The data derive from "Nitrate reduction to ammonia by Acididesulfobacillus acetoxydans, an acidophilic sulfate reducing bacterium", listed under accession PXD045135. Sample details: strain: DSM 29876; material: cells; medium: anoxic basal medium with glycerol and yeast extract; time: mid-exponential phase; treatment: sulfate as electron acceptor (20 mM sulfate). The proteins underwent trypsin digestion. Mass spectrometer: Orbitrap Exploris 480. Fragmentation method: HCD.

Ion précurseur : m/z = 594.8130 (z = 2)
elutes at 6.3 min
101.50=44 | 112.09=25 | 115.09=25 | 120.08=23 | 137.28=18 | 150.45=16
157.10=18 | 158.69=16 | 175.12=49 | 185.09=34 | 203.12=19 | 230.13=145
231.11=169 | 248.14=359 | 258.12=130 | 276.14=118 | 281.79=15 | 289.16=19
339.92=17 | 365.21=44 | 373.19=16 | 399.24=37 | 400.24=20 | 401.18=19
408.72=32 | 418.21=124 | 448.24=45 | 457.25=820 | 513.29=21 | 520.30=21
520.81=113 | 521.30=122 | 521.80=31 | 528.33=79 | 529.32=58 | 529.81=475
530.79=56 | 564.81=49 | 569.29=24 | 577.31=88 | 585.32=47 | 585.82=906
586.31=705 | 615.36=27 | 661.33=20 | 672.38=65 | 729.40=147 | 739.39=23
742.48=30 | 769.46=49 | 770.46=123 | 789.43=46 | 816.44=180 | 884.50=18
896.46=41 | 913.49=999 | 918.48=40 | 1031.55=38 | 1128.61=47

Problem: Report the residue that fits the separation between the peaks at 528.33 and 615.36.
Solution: gap=87.03; residue=serine (S); residue mass=87.03

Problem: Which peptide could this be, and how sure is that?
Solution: QFPSGGSPQKR
Chance of being right: 99%
Alternatives: nothing close

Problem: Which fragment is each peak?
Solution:
imm. R-NH3	112.09
imm. F	120.08
PS-CO internal	157.10
y1+	175.12
PS internal	185.09
a2+	248.14
b2-H2O+	258.12
b2+	276.14
y7++	365.21
b3+	373.19
y8++	408.72
y9-H2O++	448.24
y9++	457.25
y4+	528.33
y10++	530.79
y5+	615.36
y6+	672.38
y7+	729.40
y8+	816.44
y9-NH3+	896.46
y9+	913.49

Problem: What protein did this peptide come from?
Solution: Small ribosomal subunit protein uS12 (rpsL, A0A8S0XAM9), residues 35 to 45.

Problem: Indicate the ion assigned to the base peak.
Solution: That's y9+ at m/z 913.49, in other words the last 9 residues (PSGGSPQKR), charge 1+.

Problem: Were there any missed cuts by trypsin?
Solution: missed=1; after K10.